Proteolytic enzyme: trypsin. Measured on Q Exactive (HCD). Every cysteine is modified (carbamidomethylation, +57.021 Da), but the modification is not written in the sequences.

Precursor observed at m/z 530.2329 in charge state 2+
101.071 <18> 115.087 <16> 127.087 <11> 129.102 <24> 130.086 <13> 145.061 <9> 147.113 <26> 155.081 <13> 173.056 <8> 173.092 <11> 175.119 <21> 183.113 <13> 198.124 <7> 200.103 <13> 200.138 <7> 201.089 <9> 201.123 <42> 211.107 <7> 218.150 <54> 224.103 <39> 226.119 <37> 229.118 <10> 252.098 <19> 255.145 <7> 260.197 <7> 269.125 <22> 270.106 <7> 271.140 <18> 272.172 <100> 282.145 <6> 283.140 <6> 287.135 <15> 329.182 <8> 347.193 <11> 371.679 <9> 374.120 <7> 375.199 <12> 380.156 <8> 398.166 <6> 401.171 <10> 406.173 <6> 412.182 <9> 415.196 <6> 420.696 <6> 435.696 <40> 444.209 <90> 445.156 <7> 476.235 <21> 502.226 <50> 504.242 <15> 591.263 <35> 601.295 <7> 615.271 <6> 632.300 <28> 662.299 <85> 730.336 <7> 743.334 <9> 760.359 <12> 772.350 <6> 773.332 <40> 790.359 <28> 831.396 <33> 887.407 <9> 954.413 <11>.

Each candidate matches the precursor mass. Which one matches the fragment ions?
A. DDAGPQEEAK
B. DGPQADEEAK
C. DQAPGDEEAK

B, i.e. DGPQADEEAK. Per candidate, the matched b and y ions number 4 for A, 12 for B and 6 for C.

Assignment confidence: confident, 99%
Peak labels: 147.113 (y1+ +K) | 218.150 (y2+ +A) | 347.193 (y3+ +E) | 476.235 (y4+ +E) | 591.263 (y5+ +D) | 662.299 (y6+ +A) | 790.359 (y7+ +Q) | 887.407 (y8+ +P) | 444.209 (y8++) | 173.056 (b2+ +DG) | 270.106 (b3+ +P) | 398.166 (b4+ +Q) | 129.102 (y1-H2O+) | 130.086 (y1-NH3+) | 200.138 (y2-H2O+) | 201.123 (y2-NH3+) | 329.182 (y3-H2O+) | 772.350 (y7-H2O+) | 773.332 (y7-NH3+) | 435.696 (y8-NH3++) | 252.098 (b3-H2O+) | 380.156 (b4-H2O+) | 145.061 (a2+) | 127.087 (int(GP-CO)) | 155.081 (int(GP)) | 173.092 (int(EA-CO)) | 198.124 (int(PQ-CO)) | 200.103 (int(QA)) | 201.089 (int(EA)) | 226.119 (int(PQ)) | 283.140 (int(GPQ)) | 374.120 (int(DEE)) | 412.182 (int(PQAD)) | 445.156 (int(ADEE)) | 101.071 (Imm-Q)